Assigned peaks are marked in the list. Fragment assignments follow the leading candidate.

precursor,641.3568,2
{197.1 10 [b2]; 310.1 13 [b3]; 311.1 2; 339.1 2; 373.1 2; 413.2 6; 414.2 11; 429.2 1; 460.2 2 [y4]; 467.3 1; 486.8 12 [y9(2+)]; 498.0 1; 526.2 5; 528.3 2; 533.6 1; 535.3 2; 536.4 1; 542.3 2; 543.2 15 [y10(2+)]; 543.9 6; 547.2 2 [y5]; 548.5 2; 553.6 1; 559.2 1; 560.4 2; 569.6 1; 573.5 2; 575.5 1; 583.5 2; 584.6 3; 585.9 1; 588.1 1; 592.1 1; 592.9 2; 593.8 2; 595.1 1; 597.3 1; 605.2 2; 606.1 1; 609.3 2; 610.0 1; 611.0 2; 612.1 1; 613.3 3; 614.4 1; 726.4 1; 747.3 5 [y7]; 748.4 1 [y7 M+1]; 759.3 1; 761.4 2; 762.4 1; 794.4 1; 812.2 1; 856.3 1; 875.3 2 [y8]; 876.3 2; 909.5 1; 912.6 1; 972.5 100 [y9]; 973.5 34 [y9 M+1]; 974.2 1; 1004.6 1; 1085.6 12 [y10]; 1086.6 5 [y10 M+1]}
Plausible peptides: {"PVIPQISSSPEK": "near certain, 99%"}
PTMs: none
Chemical formula: C57H96N14O19
Theoretical neutral mass: 1280.6976 Da
Mass error: +1.1 ppm
Intensity explained: 68%
Bond coverage: 6 of 11
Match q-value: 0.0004
Protein match: Uncharacterized protein (mhp493, Q600G2)
Protein positions: 1029-1040
Organism: Mesomycoplasma hyopneumoniae

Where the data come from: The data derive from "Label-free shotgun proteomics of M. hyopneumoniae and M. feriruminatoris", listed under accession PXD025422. Species listed for the study: Mesomycoplasma hyopneumoniae 232 and Mycoplasma feriruminatoris. Experimental condition: strain: 232; material: cells; medium: Hayflick medium without glucose with 0.5% sodium pyruvate; time: 48 h growth. Cleaved with trypsin. Which instrument and fragmentation? LTQ Orbitrap Velos and CID. The fragment scans are low resolution (about ±0.5 m/z).